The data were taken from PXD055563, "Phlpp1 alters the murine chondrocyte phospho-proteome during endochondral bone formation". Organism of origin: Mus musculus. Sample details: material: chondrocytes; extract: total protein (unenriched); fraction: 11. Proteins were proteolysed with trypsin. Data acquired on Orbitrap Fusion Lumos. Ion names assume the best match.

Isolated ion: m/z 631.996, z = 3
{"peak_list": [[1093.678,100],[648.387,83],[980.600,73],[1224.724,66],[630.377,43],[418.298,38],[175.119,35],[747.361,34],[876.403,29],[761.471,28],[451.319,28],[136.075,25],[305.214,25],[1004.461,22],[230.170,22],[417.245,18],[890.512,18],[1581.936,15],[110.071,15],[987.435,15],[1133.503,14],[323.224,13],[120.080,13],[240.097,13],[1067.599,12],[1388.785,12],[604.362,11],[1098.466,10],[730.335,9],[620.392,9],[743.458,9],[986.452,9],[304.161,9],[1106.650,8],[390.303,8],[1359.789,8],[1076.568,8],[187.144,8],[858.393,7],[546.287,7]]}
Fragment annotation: y(1) (175.12), y(2) (304.16), y(3) (417.25), y(4) (546.29), y(6) (747.36), y(7) (876.40), y(8) (1004.46), y(9) (1133.50), b(1) (418.30), b(3) (648.39), b(4) (761.47), b(5) (890.51), y(6)-NH3 (730.34), y(7)-H2O (858.39), y(8)-H2O (986.45), y(8)-NH3 (987.44), b(3)-H2O (630.38), b(4)-H2O (743.46), a(1) (390.30), a(3) (620.39), whole tag (305.21)
Hits:
- (+304.21)-LETLEQENSELER | 0.99
Mods: a TMTpro tag on the N-terminus
Formula: C73[13C]7H133N19[15N]2O31
Bonds covered: 10 of 12
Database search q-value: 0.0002
Organism: Mus musculus
Order not shown by the fragments: E2-T3, N8-S9